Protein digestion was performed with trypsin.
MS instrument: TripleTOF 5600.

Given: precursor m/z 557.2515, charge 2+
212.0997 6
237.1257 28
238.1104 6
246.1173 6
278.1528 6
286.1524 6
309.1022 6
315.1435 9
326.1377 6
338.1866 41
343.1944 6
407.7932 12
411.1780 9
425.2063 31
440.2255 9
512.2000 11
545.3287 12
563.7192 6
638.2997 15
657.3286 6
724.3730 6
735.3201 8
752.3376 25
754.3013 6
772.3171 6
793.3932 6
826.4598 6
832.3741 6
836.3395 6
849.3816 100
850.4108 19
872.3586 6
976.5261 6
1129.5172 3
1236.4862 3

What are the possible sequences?
TYPNNADYR
Probability: 98%

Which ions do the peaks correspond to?
a2 at 237.1257; y2 at 338.1866; y5 at 638.2997; y6-17 at 735.3201; y6 at 752.3376; y7-17 at 832.3741; y7 at 849.3816

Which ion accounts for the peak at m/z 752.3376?
The m/z 752.3376 peak is y6, meaning the last 6 residues (NNADYR), charge 1+.

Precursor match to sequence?
By calculation the m/z is 557.2516, which means an error of -0.2 ppm.

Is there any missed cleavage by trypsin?
None were missed.

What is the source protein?
Cubilin (GSONMT00043364001, A0A060XKR4), residues 1756 to 1764 (not unique: other genes encoding it, 2).